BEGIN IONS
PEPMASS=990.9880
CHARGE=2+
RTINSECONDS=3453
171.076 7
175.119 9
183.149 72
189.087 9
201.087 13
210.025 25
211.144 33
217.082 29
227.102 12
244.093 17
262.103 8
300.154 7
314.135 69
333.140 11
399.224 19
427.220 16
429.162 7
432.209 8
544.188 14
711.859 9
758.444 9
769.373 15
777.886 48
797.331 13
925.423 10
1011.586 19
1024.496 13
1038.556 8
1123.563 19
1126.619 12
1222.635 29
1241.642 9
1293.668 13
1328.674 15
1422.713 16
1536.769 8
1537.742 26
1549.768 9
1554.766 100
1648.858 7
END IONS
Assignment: SEPIPESN[Deamidated]DGPVKVVVAEN
Confidence: 0.99
PTMs: deamidation on N8; Formula: C85H137N21O33; Precursor error: -3.7 ppm; Share of listed intensity explained: 78%; Cleavages seen: 11 of 18; From protein: Protein disulfide-isomerase A3 (PDIA3, P30101); Position in protein: 367-385; Order taken from the database: S1-E2, P5-E6, G10-V12, K13-V15, E18-N19
Annotation: 183.15 is internal PI-CO, 189.09 is a2+, 201.09 is internal AE, 211.14 is internal PI, 217.08 is b2+, 227.10 is internal EP, 244.09 is y2-H2O+, 262.10 is y2+, 300.15 is internal VAE, 314.14 is b3+, 333.14 is y3+, 399.22 is a4+, 427.22 is b4+, 429.16 is internal PESN[Deamidated], 432.21 is y4+, 544.19 is internal PESN[Deamidated]D, 758.44 is y7+, 769.37 is y15-NH3++, 777.89 is y15++, 1011.59 is y10+, 1126.62 is y11+, 1241.64 is y12+, 1328.67 is y13+, 1536.77 is y15-H2O+, 1537.74 is y15-NH3+, 1549.77 is b15+, 1554.77 is y15+, 1648.86 is b16+

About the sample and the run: Sampled organism(s): Homo sapiens. The sample: material: lung tissue; clinical group: lung adenocarcinoma tumor; method: nanoLC-MS/MS, Q Exactive Plus, data-dependent, label-free. Fragmentation technique: HCD.